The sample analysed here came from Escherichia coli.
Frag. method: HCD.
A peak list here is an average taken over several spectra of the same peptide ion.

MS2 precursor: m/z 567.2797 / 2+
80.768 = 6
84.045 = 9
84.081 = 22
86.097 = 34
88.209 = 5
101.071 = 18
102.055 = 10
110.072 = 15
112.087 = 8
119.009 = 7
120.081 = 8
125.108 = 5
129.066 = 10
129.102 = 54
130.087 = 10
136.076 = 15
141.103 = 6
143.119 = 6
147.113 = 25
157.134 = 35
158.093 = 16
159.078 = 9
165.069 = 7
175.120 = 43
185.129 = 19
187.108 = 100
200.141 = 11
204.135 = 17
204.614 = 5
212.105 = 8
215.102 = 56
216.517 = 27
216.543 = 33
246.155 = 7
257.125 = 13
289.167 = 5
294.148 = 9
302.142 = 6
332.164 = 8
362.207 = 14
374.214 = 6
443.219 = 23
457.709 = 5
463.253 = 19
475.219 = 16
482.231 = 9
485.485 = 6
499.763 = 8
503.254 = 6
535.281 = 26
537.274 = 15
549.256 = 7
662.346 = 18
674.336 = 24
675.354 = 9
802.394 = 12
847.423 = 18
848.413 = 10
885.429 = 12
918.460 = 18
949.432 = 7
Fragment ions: y1 at 175.120, y2 at 246.155, y3 at 374.214, y4 at 537.274, y5 at 674.336, y6 at 802.394, y7 at 949.432, y7 2+ at 475.219, b2 at 185.129, b3 at 332.164, y1-NH3 at 158.093, y7-CH4SO at 885.429, y7-CH4SO 2+ at 443.219, a2 at 157.134, parent-CH4SO 2+ at 535.281, imm. Q-NH3 at 84.045, imm. L/I at 86.097, imm. Q at 101.071, imm. H at 110.072, imm. R-NH3 at 112.087, imm. Y at 136.076
Top candidate: AIM(ox)QHYQAR, probability 0.99
PTMs: oxidation on M3
Molecular formula: C48H76N16O14S
Calculated monoisotopic mass: 1132.5448 Da
Matched intensity: 37%
Bond coverage: 7 of 8
Organism: Escherichia coli